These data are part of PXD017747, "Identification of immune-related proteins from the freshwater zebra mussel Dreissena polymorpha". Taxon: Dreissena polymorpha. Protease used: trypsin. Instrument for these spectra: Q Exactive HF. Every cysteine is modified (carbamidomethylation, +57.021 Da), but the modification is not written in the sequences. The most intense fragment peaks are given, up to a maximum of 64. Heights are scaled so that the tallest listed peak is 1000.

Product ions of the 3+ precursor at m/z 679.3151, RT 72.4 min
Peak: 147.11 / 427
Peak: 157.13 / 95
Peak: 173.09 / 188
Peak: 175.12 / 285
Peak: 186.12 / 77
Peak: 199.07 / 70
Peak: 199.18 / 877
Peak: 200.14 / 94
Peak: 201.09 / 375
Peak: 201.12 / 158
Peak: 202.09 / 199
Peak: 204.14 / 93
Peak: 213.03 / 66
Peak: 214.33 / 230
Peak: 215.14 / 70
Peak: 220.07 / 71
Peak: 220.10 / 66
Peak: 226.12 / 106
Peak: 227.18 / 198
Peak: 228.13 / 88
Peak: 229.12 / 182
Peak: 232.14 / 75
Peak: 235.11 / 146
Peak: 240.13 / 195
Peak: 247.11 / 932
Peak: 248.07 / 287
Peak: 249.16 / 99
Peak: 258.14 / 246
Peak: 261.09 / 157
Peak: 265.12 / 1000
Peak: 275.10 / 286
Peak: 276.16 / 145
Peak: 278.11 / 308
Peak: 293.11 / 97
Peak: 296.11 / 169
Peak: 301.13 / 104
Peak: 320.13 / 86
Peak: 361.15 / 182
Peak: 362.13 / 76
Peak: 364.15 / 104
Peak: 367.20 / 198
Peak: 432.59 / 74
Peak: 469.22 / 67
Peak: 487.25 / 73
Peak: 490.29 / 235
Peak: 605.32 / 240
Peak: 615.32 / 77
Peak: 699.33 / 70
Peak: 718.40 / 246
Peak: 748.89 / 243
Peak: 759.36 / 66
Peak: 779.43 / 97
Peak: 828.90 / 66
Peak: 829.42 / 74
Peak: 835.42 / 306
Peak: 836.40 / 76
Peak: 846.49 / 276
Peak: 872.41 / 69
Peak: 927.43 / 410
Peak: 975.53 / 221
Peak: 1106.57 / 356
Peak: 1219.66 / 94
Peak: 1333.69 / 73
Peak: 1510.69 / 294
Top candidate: EYSCYNLMEKIDTLEK
ID confidence: 0.99
Close rivals: none
Theoretical neutral mass: 2034.9278 Da; Precursor mass error: -2.1 ppm; Bonds covered: 13 of 15; Measured neutral mass: 2034.923 Da; Order not fixed by the main ion series: E1-Y2, T13-L14
Assignments: y1 147.11; y2-H2O 258.14; a2 265.12; b2-H2O 275.10; y2 276.16; b2 293.11; b3-H2O 362.13; y4 490.29; y5 605.32; y6 718.40; y12^2 748.89; y13^2 828.90; y7 846.49; y14^2 872.41; y8 975.53; y9 1106.57; y10 1219.66; y11 1333.69